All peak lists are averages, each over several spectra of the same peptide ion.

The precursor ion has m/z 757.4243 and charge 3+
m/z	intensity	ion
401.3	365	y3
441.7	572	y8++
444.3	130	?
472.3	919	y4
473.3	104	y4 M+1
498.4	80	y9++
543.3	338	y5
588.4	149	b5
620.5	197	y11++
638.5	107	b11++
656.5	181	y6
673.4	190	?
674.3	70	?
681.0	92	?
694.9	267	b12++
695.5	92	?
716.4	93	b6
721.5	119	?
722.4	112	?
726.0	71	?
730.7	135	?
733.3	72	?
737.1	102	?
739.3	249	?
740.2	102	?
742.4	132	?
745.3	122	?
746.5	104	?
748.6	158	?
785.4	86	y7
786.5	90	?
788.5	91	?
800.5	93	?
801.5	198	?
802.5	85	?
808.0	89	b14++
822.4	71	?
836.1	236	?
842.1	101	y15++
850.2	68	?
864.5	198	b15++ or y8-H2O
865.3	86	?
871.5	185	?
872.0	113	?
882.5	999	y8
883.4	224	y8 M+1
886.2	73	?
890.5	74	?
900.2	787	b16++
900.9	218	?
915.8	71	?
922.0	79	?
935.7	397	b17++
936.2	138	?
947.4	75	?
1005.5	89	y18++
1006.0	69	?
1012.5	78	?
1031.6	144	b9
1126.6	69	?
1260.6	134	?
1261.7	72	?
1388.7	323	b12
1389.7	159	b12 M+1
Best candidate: FLDLVKPFAPFLPEIAAPER - 99%
PTMs: none; Molecular formula: C111H168N24O27; Theoretical neutral mass: 2269.2511 Da; Protein's organism: Schizosaccharomyces pombe; Residues the ladder does not order: F1-L2, D3-V5, P7-A9, P10-F11, P18-R20

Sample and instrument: The sample was prepared from Schizosaccharomyces pombe. Fragmentation used: CID. The fragment scans are low resolution (about ±0.5 m/z).